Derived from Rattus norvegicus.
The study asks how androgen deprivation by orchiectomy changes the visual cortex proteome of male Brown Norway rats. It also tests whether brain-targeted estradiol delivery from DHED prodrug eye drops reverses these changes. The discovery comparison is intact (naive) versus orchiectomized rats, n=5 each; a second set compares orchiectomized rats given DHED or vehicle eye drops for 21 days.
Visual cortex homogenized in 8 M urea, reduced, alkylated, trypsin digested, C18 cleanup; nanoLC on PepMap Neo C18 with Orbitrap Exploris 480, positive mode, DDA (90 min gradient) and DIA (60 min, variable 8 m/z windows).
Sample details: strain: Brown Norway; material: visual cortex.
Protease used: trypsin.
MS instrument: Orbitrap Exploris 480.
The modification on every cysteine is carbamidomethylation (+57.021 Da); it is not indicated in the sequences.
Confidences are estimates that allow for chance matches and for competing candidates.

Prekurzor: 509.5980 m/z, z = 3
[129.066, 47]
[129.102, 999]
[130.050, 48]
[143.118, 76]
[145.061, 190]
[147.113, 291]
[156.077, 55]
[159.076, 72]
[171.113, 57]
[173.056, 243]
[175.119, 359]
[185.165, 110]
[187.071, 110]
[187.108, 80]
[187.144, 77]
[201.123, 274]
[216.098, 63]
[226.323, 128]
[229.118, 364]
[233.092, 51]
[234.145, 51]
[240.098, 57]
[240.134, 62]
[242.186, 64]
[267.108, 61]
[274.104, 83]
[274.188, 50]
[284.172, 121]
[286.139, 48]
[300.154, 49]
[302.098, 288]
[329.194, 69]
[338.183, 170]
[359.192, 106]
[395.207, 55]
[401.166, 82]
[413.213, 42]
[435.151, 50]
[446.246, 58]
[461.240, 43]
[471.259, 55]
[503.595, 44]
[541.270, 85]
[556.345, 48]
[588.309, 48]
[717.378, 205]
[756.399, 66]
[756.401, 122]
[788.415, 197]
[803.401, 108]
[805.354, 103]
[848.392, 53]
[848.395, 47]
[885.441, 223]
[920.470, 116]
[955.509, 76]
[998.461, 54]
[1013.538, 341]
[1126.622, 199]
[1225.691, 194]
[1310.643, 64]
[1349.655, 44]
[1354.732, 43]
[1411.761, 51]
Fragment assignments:
- 147.113: y1
- 284.172: y2
- 413.213: y3
- 541.270: y4
- 756.399: y6
- 885.441: y7
- 1013.538: y8
- 1126.622: y9
- 1225.691: y10
- 1354.732: y11
- 1411.761: y12
- 471.259: y12 3+
- 173.056: b2
- 302.098: b3
- 401.166: b4
- 129.102: y1-H2O
- 395.207: y3-H2O
- 145.061: a2
- 274.104: a3
- 503.595: precursor-H2O 3+
- 286.139: GEV internal
Assignment: DGEVIKESKQEHK
Estimated confidence: 99%
Chemical formula: C64H107N19O24
Intensity explained: 47%
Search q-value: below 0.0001
Source protein: Glial fibrillary acidic protein (Gfap, P47819)
Protein positions: 415-427
Observed mass: 1525.772 Da
Order taken from the database: S8-K9